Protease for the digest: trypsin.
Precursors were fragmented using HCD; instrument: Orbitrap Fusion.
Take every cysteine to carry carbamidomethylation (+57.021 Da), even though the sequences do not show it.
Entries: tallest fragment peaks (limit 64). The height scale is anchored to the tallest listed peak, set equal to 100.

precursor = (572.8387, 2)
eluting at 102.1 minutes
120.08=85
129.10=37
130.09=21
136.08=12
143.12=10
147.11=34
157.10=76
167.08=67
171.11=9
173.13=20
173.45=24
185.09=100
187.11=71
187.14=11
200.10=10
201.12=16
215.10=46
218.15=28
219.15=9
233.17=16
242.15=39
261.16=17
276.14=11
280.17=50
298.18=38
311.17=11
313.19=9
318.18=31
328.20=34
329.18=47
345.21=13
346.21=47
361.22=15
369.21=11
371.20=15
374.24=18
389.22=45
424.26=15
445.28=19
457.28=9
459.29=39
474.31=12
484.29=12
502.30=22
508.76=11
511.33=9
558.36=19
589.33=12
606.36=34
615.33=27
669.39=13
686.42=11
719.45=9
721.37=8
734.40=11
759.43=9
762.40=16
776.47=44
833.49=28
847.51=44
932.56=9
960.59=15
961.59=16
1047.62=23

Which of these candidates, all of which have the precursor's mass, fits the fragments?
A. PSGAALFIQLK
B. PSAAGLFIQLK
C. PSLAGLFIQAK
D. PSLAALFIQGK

The answer is C. Matched b and y ions per candidate: 4 for A, 5 for B, 14 for C and 10 for D.

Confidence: 99%
Interpreted peaks: 185.09 (b2); 120.08 (immonium F); 157.10 (a2); 167.08 (b2-H2O); 280.17 (b3-H2O); 329.18 (y3-NH3); 346.21 (y3); 389.22 (int FIQ); 847.51 (y8); 776.47 (y7); 459.29 (y4); 242.15 (int IQ); 298.18 (b3); 129.10 (y1-H2O); 147.11 (y1); 606.36 (y5); 328.20 (y3-H2O); 318.18 (int GLF); 218.15 (y2); 1047.62 (y10); 502.30 (int LFIQ); 130.09 (y1-NH3); 261.16 (int LF); 233.17 (int LF-CO); 961.59 (y9 isotope); 201.12 (y2-NH3); 424.26 (y8++); 960.59 (y9); 589.33 (y5-NH3); 369.21 (b4); 143.12 (int GL-CO); 200.10 (int QA); 313.19 (int IQA); 171.11 (int GL); 719.45 (y6)